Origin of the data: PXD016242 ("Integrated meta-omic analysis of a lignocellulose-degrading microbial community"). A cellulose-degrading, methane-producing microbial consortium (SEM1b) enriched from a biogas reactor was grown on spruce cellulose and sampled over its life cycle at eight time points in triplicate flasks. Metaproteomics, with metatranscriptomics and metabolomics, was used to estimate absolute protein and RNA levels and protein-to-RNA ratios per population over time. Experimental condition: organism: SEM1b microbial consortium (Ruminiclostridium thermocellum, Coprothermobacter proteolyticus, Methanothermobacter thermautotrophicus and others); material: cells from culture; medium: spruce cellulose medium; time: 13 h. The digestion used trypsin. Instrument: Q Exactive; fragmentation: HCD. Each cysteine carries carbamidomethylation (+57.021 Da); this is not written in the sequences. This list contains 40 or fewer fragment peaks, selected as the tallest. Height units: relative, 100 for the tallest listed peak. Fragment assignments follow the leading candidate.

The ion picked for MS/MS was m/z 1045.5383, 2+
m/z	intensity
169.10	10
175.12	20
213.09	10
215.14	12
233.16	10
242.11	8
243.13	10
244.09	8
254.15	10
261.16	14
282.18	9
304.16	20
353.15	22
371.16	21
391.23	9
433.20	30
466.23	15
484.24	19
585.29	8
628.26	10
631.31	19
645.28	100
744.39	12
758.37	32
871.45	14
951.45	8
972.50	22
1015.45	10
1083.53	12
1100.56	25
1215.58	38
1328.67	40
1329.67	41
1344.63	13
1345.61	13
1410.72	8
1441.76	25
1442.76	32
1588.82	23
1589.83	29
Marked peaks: 175.12 y1 +R, 304.16 y2 +E, 433.20 y3 +E, 645.28 y5 +PD, 758.37 y6 +L, 871.45 y7 +L, 972.50 y8 +T, 1100.56 y9 +Q, 1215.58 y10 +D, 1328.67 y11 +L, 1441.76 y12 +L, 1588.82 y13 +F, 628.26 y5-17, 1083.53 y9-17, 213.09 b2-18, 371.16 b4-18, 484.24 b5-18, 631.31 b6-18, 744.39 b7-18, 215.14 internal TL, 233.16 internal LF-28, 244.09 internal DQ, 261.16 internal LF, 1329.67 y11 M+1, 1442.76 y12 M+1, 1589.83 y13 M+1
Top candidate: ETGTLFLLDQTLLPDEER
Match probability: 99%
Mass error: +2.0 ppm; Explained intensity: 80%; Backbone bonds with an ion: 12 of 17; Protein: Methylthioribose-1-phosphate isomerase (gcn, B5Y9H1); Measured neutral mass: 2089.062 Da; Residues the ladder does not order: E1-L5, P14-D15